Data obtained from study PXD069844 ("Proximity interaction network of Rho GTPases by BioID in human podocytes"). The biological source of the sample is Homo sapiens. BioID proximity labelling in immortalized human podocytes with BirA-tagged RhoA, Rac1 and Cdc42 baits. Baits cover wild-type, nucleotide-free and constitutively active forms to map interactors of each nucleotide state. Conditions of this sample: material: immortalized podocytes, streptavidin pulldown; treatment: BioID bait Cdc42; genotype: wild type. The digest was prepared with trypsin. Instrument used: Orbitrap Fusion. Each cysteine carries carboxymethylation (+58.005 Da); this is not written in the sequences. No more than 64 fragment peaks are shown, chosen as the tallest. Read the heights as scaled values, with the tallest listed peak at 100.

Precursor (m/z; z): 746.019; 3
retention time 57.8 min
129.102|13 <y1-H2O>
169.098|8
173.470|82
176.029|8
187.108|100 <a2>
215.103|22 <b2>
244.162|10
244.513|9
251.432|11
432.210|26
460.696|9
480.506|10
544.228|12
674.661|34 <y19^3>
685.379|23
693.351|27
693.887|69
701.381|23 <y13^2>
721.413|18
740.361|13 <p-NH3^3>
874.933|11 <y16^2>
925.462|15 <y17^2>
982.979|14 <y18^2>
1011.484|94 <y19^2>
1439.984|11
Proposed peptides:
#1 DVGDTCSVGKKDEEQAALGQK (confidence 0.90)
Modifications: only the fixed ones
Calculated mass: 2235.0325 Da
Intensity explained: 50%
Bonds covered: 5 of 20
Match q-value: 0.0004
Protein match: Lysine-rich nucleolar protein 1 (KNOP1, Q1ED39)
Species: Homo sapiens
Order not shown by the fragments: D1-V2, C6-V8, G9-K21